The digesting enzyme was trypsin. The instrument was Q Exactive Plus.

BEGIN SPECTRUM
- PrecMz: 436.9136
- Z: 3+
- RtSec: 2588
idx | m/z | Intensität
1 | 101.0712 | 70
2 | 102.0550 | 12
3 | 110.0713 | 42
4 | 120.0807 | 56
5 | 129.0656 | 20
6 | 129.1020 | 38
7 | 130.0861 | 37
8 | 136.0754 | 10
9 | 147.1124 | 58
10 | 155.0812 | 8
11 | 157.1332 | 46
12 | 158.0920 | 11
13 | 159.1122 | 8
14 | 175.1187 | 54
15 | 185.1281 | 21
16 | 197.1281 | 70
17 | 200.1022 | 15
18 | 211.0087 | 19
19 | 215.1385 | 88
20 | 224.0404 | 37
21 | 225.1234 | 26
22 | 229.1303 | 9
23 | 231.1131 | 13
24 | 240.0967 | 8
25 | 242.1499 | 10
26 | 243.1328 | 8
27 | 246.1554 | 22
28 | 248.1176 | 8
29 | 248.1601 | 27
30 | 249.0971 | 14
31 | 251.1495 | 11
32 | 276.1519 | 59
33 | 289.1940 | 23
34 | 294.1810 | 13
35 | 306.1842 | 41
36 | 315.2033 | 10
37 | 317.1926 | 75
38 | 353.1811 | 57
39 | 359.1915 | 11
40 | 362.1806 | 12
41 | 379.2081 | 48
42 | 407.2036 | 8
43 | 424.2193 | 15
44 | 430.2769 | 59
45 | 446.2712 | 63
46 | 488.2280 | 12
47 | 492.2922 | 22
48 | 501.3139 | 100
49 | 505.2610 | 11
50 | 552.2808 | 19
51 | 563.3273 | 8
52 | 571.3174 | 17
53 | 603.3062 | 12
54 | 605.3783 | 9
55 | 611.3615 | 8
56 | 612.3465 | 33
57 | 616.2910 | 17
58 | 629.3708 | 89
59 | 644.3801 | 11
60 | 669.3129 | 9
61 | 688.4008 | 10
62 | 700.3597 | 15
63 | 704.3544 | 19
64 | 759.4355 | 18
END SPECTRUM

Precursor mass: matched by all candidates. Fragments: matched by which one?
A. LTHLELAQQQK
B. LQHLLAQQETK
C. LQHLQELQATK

Candidate B. b and y ions matched: 2 for A, 8 for B and 5 for C.

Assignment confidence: 99%
Identified fragments: 101.0712 immonium Q, 147.1124 y1, 379.2081 b3, 110.0713 immonium H, 129.1020 y1-18, 130.0861 y1-17, 248.1601 y2, 225.1234 b2-17, 492.2922 b4, 704.3544 y6, 616.2910 y5-17, 362.1806 b3-17, 102.0550 immonium E, 359.1915 y3-18, 505.2610 y4, 242.1499 b2, 605.3783 b5